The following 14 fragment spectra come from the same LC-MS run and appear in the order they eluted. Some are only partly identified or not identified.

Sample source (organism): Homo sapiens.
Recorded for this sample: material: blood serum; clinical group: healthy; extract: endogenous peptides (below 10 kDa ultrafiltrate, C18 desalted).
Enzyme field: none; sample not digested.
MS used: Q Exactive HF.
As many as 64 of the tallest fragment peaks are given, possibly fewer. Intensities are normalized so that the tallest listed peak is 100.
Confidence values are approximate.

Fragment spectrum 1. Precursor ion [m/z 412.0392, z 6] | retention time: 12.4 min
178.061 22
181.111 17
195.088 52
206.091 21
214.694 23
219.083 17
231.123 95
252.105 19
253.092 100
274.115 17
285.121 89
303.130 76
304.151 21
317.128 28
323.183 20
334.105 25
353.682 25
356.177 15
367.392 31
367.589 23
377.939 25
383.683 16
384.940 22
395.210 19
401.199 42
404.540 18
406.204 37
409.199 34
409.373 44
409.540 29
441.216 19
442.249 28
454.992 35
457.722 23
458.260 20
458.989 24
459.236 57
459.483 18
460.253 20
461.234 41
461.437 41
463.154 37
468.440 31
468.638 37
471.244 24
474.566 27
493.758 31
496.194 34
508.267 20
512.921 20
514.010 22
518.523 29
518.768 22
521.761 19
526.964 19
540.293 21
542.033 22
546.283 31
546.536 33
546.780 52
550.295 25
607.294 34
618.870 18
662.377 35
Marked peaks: 285.121 is y2; 607.294 is y5; 304.151 is y5 2+; 253.092 is b2; 496.194 is b4; 317.128 is b5 2+; 395.210 is y3-H2O; 409.199 is precursor-NH3 6+
Putative peptide: HDWGHEKQRKHNLGHGHKHE
ID confidence: 90%
Elemental formula: C106H155N41O29
Protein: Kininogen-1 (KNG1, P01042)

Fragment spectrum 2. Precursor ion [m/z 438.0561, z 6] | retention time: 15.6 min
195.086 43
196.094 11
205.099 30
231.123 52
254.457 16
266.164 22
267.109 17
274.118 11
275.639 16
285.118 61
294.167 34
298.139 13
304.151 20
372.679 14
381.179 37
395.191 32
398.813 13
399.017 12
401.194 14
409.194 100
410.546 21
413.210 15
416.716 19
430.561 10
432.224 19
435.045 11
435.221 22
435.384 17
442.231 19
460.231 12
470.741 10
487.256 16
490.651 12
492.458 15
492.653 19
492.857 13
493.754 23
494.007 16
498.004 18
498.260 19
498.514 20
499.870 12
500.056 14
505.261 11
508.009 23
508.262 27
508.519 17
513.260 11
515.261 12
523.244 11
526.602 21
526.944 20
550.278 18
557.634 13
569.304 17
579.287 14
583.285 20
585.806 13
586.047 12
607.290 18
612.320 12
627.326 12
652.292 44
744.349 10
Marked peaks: 285.118 is y2; 413.210 is y3; 550.278 is y4; 275.639 is y4 2+; 607.290 is y5; 304.151 is y5 2+; 744.349 is y6; 372.679 is y6 2+; 401.194 is y7 2+; 583.285 is y10 2+; 526.602 is y13 3+; 569.304 is y14 3+; 612.320 is y15 3+; 294.167 is b2; 409.194 is b3; 205.099 is b3 2+; 298.139 is b4 2+; 652.292 is b5; 627.326 is b15 3+; 267.109 is y2-H2O; 196.094 is b3-H2O 2+; 435.221 is precursor-NH3 6+; 195.086 is internal GH
Putative peptide: RHDWGHEKQRKHNLGHGHKHE
ID confidence: 99%
Elemental formula: C112H167N45O30
Protein: Kininogen-1 (KNG1, P01042)

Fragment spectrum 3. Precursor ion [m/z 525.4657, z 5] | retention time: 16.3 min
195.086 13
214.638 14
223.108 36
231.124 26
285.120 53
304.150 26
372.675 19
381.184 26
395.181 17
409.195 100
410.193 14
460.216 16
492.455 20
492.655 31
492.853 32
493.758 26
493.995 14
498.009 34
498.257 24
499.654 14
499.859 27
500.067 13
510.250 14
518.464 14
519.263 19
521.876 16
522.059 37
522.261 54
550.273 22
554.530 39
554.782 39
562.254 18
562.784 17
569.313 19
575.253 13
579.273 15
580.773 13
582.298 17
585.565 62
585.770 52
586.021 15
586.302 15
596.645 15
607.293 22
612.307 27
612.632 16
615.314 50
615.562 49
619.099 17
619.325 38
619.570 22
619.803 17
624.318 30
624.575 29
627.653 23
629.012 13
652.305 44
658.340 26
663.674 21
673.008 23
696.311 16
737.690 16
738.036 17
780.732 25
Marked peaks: 285.120 is y2; 550.273 is y4; 607.293 is y5; 304.150 is y5 2+; 372.675 is y6 2+; 569.313 is y14 3+; 409.195 is b3; 395.181 is b6 2+; 673.008 is b16 3+; 579.273 is b9-NH3 2+; 522.059 is precursor-NH3 5+; 522.261 is precursor-NH3 5+ isotope
Putative peptide: RHDWGHEKQRKHNLGHGHKHE
ID confidence: 90%
Elemental formula: C112H167N45O30
Protein: Kininogen-1 (KNG1, P01042)

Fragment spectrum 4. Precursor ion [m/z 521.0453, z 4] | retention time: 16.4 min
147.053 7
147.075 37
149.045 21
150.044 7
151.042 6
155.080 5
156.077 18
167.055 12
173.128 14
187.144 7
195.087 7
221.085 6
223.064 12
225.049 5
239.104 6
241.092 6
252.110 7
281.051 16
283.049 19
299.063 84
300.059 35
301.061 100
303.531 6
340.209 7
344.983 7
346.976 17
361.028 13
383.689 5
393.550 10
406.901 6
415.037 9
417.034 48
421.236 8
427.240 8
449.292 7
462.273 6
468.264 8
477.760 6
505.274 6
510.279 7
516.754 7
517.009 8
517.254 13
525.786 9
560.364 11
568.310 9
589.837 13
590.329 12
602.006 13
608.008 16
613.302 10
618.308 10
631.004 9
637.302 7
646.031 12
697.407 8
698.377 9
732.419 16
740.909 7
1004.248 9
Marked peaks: 147.075 is y2; 560.364 is b4; 468.264 is b7 2+; 525.786 is b8 2+; 589.837 is b9 2+; 393.550 is b9 3+; 427.240 is b10 3+; 732.419 is b12 2+; 608.008 is b15 3+; 340.209 is b5-H2O 2+
Putative peptide: RKFKHTHDKTALKETLGA
ID confidence: 90%
Elemental formula: C92H153N29O26
Protein: Platelet-derived growth factor subunit B (PDGFB, P01127)

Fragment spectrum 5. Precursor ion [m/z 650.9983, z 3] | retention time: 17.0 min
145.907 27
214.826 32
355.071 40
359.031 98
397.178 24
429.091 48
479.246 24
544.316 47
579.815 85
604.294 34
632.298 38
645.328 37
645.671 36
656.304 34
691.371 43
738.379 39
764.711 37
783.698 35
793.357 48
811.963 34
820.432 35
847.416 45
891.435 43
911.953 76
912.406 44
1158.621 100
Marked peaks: 544.316 is y5; 820.432 is y7; 1158.621 is y11; 579.815 is y11 2+; 847.416 is y16 2+; 911.953 is y17 2+; 656.304 is b6; 793.357 is b7; 397.178 is b7 2+; 645.328 is precursor-NH3 3+
Putative peptide: KESSSHHPGIAEFPSRGK
ID confidence: 90%
Elemental formula: C84H131N27O27
Protein: Fibrinogen alpha chain (FGA, P02671)

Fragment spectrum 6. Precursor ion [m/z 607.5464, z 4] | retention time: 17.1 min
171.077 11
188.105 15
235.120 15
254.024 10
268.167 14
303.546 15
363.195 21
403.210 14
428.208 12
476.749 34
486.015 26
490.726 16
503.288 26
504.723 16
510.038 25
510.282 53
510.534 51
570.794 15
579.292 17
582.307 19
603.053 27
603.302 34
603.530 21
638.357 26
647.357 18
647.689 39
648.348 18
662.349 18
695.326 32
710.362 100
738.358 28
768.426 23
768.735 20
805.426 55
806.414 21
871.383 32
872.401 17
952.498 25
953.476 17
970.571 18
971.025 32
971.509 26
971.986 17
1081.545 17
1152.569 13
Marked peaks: 805.426 is y8; 403.210 is y8 2+; 952.498 is y9; 476.749 is y9 2+; 1081.545 is y10; 1152.569 is y11; 710.362 is y14 2+; 695.326 is y20 3+; 871.383 is b8; 504.723 is b9 2+; 738.358 is b14 2+; 188.105 is a2; 603.053 is precursor-H2O 4+; 603.302 is precursor-NH3 4+; 268.167 is internal PGI
Putative peptide: NTKESSSHHPGIAEFPSRGKSSS
ID confidence: 90%
Elemental formula: C101H159N33O37
Protein: Fibrinogen alpha chain (FGA, P02671)

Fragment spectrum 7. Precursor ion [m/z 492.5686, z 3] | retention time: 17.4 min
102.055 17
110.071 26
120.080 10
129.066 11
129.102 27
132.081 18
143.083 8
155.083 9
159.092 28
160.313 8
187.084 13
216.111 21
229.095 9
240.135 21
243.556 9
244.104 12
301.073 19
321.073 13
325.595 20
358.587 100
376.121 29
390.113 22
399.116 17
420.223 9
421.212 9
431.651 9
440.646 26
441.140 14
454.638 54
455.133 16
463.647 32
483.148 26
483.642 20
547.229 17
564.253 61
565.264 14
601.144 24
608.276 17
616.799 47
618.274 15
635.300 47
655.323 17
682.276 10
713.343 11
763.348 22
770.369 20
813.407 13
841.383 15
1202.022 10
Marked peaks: 564.253 is y5; 635.300 is y6; 763.348 is y8; 616.799 is y12 2+; 244.104 is b2; 713.343 is b6; 770.369 is b7; 421.212 is b8 2+; 547.229 is y5-NH3; 618.274 is y6-NH3; 608.276 is y12-NH3 2+; 216.111 is a2; 159.092 is imm. W
Putative peptide: GWNRQAGAAGSRMN
ID confidence: 90%
Elemental formula: C59H94N24O19S
Protein: Inter-alpha-trypsin inhibitor heavy chain H4 (ITIH4, Q14624)

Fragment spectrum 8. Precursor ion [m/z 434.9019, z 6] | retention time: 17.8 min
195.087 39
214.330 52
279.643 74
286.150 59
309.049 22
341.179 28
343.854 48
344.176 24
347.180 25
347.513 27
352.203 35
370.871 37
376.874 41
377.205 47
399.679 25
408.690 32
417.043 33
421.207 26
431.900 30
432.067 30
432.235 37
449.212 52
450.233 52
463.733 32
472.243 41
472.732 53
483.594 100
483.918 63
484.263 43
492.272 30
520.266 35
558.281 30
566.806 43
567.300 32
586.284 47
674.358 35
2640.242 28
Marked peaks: 352.203 is y6 2+; 566.806 is y10 2+; 674.358 is y12 2+; 483.594 is y13 3+; 286.150 is b2; 449.212 is b3; 586.284 is b4; 408.690 is b6 2+; 472.732 is b7 2+; 558.281 is y10-NH3 2+; 399.679 is b6-H2O 2+; 463.733 is b7-H2O 2+; 520.266 is b8-H2O 2+; 431.900 is precursor-H2O 6+; 432.067 is precursor-NH3 6+; 432.235 is precursor-NH3 6+ isotope
Putative peptide: REYHTEKLVTSKGDKELRTGKE
ID confidence: 90%
Elemental formula: C111H186N34O38
Protein: Fibrinogen alpha chain (FGA, P02671)

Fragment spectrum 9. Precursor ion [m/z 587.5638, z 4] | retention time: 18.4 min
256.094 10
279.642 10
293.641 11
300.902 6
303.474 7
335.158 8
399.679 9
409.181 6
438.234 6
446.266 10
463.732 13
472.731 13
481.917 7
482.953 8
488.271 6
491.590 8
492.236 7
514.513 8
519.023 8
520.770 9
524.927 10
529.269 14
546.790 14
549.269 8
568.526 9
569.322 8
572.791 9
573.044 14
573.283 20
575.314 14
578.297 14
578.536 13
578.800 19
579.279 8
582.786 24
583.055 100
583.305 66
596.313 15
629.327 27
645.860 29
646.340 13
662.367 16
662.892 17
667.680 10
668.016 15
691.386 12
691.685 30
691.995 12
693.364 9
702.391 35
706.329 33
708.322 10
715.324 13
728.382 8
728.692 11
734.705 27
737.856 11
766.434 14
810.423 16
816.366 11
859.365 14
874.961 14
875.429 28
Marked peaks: 446.266 is y4; 575.314 is y5; 438.234 is y8 2+; 596.313 is y11 2+; 645.860 is y12 2+; 702.391 is y13 2+; 766.434 is y14 2+; 293.641 is b4 2+; 816.366 is b6; 472.731 is b7 2+; 529.269 is b8 2+; 578.800 is b9 2+; 629.327 is b10 2+; 491.590 is b12 3+; 279.642 is y5-NH3 2+; 335.158 is b5-H2O 2+; 399.679 is b6-H2O 2+; 463.732 is b7-H2O 2+; 520.770 is b8-NH3 2+; 728.382 is b12-NH3 2+; 583.055 is precursor-H2O 4+; 583.305 is precursor-NH3 4+
Putative peptide: REYHTEKLVTSKGDKELRTG
ID confidence: 90%
Elemental formula: C100H167N31O34
Protein: Fibrinogen alpha chain (FGA, P02671)

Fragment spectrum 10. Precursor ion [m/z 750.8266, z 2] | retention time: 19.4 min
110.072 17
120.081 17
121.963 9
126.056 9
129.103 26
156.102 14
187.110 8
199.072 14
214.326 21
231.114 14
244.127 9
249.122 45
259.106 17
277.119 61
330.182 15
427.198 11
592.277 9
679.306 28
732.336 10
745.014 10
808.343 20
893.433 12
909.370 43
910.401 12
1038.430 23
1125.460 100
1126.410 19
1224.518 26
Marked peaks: 592.277 is y6; 679.306 is y7; 808.343 is y8; 1038.430 is y10; 1125.460 is y11; 1224.518 is y12; 277.119 is b2; 909.370 is b8; 259.106 is b2-H2O; 249.122 is a2; 120.081 is imm. F
Putative peptide: EFVSETESRGSESG
ID confidence: 90%
Elemental formula: C60H93N17O28
Protein: Fibrinogen alpha chain (FGA, P02671)

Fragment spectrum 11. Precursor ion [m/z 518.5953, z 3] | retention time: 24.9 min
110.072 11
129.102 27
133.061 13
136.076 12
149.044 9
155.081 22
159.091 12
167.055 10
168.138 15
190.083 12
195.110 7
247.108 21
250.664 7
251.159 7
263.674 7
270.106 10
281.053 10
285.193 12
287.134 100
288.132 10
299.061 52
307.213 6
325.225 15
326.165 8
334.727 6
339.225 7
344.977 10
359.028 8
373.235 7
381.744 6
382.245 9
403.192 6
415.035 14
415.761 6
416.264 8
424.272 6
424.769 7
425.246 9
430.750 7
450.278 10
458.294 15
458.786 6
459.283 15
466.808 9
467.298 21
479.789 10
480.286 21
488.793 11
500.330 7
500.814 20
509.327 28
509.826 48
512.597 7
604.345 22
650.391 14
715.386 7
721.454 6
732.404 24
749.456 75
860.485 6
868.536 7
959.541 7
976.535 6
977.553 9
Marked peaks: 416.264 is y3; 604.345 is y5; 732.404 is y6; 430.750 is y7 2+; 512.597 is precursor-H2O 3+; 136.076 is imm. Y; 159.091 is imm. W
Putative peptide: QYDTWKQSTQRL
ID confidence: 90%
Elemental formula: C68H104N20O22
Protein: Insulin-like growth factor 2 (IGF2, P01344)

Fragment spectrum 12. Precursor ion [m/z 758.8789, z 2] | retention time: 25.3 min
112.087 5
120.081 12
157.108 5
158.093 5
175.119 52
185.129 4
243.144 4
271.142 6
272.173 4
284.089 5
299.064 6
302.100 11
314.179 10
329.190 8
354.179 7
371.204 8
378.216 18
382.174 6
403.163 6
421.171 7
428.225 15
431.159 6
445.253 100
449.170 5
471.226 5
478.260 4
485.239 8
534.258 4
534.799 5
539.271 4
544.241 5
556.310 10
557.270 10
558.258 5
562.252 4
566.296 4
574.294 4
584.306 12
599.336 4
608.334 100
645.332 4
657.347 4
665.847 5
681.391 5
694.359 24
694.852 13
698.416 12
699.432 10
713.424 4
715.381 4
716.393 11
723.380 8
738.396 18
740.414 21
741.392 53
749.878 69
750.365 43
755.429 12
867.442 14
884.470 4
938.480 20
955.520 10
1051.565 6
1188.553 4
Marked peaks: 175.119 is y1; 272.173 is y2; 329.190 is y3; 698.416 is y7; 755.429 is y8; 378.216 is y8 2+; 884.470 is y9; 955.520 is y10; 478.260 is y10 2+; 534.799 is y11 2+; 608.334 is y12 2+; 665.847 is y13 2+; 694.359 is y14 2+; 302.100 is b3; 449.170 is b4; 562.252 is b5; 1188.553 is b12; 157.108 is y1-H2O; 158.093 is y1-NH3; 681.391 is y7-NH3; 738.396 is y8-NH3; 867.442 is y9-NH3; 938.480 is y10-NH3; 1051.565 is y11-NH3; 599.336 is y12-H2O 2+; 284.089 is b3-H2O; 431.159 is b4-H2O; 544.241 is b5-H2O; 421.171 is a4; 534.258 is a5; 749.878 is precursor-H2O 2+; 750.365 is precursor-NH3 2+; 185.129 is internal LA; 271.142 is internal GGGV; 112.087 is imm. R-NH3; 120.081 is imm. F
Putative peptide: EGDFLAEGGGVRGPR
ID confidence: 99%
Elemental formula: C64H101N21O22
Protein: Fibrinogen alpha chain (FGA, P02671)

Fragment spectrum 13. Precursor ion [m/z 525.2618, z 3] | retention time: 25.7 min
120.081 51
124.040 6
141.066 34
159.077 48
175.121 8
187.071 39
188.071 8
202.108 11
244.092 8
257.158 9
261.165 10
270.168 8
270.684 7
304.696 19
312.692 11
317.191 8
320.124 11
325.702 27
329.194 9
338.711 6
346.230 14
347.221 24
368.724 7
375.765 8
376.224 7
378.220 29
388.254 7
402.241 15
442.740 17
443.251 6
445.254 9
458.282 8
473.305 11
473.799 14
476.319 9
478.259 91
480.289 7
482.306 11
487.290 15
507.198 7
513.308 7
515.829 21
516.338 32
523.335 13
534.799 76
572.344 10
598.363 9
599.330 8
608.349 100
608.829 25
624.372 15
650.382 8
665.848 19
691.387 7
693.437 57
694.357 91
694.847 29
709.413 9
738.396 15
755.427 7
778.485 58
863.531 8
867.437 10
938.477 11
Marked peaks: 175.121 is y1; 329.194 is y3; 755.427 is y8; 378.220 is y8 2+; 442.740 is y9 2+; 478.259 is y10 2+; 534.799 is y11 2+; 665.848 is y13 2+; 694.357 is y14 2+; 187.071 is b2; 244.092 is b3; 738.396 is y8-NH3; 867.437 is y9-NH3; 938.477 is y10-NH3; 599.330 is y12-H2O 2+; 159.077 is a2; 320.124 is internal GDF; 120.081 is imm. F
Putative peptide: GEGDFLAEGGGVRGPR
ID confidence: 99%
Elemental formula: C66H104N22O23
Protein: Fibrinogen alpha chain (FGA, P02671)

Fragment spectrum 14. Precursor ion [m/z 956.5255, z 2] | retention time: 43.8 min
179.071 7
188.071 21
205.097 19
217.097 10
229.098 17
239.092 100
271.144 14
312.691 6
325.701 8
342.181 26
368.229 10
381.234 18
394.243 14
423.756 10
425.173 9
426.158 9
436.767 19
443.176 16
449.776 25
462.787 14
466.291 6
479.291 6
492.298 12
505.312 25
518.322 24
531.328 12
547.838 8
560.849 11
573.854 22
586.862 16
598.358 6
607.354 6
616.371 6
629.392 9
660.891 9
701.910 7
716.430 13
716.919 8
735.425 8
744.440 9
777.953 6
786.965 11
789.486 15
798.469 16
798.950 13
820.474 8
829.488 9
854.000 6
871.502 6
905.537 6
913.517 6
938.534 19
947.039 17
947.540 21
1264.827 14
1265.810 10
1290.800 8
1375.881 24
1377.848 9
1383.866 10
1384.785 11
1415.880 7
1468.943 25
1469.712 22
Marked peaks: -
Putative peptide: not identified